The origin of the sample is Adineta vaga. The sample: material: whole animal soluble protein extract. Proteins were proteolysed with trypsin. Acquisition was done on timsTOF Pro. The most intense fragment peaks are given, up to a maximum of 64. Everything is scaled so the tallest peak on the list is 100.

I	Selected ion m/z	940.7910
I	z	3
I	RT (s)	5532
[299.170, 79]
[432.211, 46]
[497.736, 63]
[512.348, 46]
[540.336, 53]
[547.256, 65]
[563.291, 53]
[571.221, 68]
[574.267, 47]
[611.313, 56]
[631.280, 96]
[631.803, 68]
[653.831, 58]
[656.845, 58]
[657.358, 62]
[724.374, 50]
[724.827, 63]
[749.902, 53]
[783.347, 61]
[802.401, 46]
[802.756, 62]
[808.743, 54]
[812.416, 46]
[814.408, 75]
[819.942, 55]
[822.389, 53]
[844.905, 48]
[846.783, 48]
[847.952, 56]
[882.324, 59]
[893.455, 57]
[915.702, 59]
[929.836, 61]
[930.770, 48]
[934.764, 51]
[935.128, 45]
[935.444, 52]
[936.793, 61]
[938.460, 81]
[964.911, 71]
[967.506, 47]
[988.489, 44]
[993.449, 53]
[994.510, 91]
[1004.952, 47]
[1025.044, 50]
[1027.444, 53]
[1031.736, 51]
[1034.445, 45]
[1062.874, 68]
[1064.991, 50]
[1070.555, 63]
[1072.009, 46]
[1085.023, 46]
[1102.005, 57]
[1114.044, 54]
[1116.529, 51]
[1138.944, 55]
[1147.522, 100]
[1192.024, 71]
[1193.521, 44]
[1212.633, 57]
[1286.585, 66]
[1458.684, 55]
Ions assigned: 935.44 y8, 1147.52 y10, 574.27 y10²⁺, 631.28 y11²⁺, 540.34 b5, 512.35 a5, 935.13 prec-NH3³⁺
ID: LLEAIEC(cam)FSQAIALNPDNPSAYNNR
P(correct): 0.60
Competing matches: none in contention
Measured neutral mass: 2819.351 Da